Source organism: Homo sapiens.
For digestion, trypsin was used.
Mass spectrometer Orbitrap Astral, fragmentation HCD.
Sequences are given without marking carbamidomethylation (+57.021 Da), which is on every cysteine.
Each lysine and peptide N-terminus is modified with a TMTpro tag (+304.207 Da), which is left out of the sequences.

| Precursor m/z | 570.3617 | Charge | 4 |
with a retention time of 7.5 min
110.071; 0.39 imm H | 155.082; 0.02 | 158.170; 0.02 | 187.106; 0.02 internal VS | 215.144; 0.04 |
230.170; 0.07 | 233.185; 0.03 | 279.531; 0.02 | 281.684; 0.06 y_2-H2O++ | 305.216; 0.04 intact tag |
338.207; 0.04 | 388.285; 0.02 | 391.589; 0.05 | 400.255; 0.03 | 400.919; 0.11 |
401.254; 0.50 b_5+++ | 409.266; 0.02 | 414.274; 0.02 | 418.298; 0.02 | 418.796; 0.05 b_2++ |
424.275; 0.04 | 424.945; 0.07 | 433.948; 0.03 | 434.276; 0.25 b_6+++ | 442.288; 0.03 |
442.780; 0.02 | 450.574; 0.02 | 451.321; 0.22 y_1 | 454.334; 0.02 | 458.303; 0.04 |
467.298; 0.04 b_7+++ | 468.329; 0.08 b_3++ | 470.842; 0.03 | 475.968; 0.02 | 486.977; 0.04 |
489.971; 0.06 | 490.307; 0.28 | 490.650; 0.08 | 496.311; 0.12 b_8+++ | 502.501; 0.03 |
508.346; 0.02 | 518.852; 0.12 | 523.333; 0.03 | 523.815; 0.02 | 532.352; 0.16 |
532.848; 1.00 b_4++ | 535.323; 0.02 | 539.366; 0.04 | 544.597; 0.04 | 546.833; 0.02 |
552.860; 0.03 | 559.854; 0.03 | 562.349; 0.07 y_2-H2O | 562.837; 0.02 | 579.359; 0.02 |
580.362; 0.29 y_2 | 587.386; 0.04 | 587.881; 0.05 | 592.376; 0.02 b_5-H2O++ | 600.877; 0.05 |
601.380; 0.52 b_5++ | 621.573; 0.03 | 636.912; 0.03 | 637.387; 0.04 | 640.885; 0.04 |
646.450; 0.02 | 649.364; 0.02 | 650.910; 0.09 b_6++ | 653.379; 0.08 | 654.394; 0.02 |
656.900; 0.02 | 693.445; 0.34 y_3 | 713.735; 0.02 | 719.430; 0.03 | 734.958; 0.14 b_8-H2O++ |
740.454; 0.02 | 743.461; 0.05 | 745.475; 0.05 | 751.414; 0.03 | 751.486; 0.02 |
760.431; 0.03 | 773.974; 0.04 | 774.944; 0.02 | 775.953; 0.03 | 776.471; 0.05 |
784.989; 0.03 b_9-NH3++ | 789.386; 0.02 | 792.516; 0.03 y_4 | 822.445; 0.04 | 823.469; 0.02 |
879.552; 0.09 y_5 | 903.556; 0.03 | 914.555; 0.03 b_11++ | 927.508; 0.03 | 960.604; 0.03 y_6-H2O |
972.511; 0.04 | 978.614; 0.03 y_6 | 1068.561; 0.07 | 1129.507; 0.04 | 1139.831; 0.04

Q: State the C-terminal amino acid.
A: K, lysine.

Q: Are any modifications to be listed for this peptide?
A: No modification to report.

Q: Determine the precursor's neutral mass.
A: Neutral mass = 4 × (m/z − 1.00728) = 2277.418 Da.

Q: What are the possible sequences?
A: VKVEHVVSVLEK
Match probability: 99%

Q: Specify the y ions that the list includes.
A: y1, y2, y3, y4, y5 and y6.